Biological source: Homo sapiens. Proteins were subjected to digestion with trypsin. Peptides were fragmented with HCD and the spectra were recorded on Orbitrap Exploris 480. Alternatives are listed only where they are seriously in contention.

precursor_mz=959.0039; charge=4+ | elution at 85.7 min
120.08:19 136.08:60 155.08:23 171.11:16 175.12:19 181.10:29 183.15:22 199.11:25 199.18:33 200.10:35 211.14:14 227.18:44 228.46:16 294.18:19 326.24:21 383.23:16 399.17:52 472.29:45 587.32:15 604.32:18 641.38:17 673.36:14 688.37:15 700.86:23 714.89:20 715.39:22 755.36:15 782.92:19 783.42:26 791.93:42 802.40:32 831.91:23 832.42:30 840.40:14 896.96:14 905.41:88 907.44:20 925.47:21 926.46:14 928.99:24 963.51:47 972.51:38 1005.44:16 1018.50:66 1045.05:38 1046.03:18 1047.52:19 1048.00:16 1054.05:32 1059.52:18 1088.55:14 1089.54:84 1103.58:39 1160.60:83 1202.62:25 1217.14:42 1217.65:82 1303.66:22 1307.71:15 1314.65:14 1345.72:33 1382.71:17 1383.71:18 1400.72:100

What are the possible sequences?
#1 LLVVTDPRADHQPLTEASYVNLPTIALCNTDSPLR (prob. 0.99)

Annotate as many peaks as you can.
immonium Y 136.08
int(PT-CO) 171.11
y1 175.12
int(PT-H2O) 181.10
int(PL-CO) 183.15
int(PT) 199.11
a2 199.18
int(PL) 211.14
b2 227.18
b3 326.24
int(PTIA) 383.23
y4 472.29
y5 587.32
b6 641.38
b12++ 673.36
y6 688.37
y13++ 700.86
y7 802.40
y8 905.41
b17++ 928.99
b18-H2O++ 963.51
b18++ 972.51
y9 1018.50
b19-H2O++ 1045.05
b19++ 1054.05
y10 1089.54
b20++ 1103.58
b21++ 1160.60
y11 1202.62
b22++ 1217.14
b11 1217.65
y12 1303.66
b12 1345.72
y13-H2O 1382.71
y13-NH3 1383.71
y13 1400.72

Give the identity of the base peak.
It is y13 at m/z 1400.72: the last 13 residues (PTIALCNTDSPLR), charge 1+.